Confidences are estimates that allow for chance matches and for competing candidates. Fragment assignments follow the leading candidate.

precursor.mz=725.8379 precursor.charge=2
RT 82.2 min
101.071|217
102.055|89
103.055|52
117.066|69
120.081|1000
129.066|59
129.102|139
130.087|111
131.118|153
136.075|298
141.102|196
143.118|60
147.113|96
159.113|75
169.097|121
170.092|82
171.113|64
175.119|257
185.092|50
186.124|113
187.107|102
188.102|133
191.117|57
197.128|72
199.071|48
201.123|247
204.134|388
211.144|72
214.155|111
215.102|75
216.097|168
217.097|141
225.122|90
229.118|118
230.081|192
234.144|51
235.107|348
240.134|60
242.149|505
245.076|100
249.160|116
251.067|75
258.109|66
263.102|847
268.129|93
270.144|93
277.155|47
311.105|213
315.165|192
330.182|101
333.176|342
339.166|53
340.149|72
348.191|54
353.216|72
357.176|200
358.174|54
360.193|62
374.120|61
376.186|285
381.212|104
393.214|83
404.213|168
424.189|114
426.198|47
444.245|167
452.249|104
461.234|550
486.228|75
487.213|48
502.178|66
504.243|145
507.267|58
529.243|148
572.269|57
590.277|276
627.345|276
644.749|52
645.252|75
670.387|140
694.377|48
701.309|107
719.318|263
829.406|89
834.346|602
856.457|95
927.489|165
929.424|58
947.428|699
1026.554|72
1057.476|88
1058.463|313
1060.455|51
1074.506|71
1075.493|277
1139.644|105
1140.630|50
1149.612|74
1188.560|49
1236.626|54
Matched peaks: 147.11 y_1, 333.18 y_2, 404.21 y_3, 461.23 y_4, 590.28 y_5, 719.32 y_6, 834.35 y_7, 947.43 y_8, 1075.49 y_9, 263.10 b_2, 376.19 b_3, 504.24 b_4, 129.10 y_1-H2O, 130.09 y_1-NH3, 315.17 y_2-H2O, 572.27 y_5-H2O, 701.31 y_6-H2O, 929.42 y_8-H2O, 1057.48 y_9-H2O, 1058.46 y_9-NH3, 529.24 y_9-H2O++, 358.17 b_3-H2O, 487.21 b_4-NH3, 235.11 a_2, 348.19 a_3, 129.07 int. GA, 201.12 int. DI-CO, 214.16 int. IQ-CO, 229.12 int. DI, 242.15 int. IQ, 245.08 int. DE, 258.11 int. AE(cam), 357.18 int. DIQ, 374.12 int. DEE, 101.07 Q immonium, 102.06 E immonium, 120.08 F immonium
First choice: FDIQLDEEGAE(cam)K
Probability: 0.55
Runners-up: FDIQLDEEGAEK(cam) (0.20); other (0.25)
The doubt is over which residue is modified.
Precursor neutral mass: 1449.661 Da

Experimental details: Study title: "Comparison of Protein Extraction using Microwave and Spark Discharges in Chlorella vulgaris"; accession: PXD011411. The sample analysed here came from Chlorella vulgaris. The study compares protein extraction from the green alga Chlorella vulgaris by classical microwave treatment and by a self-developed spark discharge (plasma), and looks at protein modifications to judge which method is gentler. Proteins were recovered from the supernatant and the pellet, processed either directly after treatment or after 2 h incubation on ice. Pellets bead-homogenised in TRIS/NaCl/TCEP buffer with CHAPS rinse; acetone precipitation, TCEP reduction, iodoacetamide alkylation, trypsin digestion, C18 stage-tip desalting; nano-LC reversed-phase C18 245 min gradient on Q Exactive, DDA Top10 HCD, label-free. Proteolytic enzyme: trypsin. Precursors were fragmented using HCD; instrument: Q Exactive.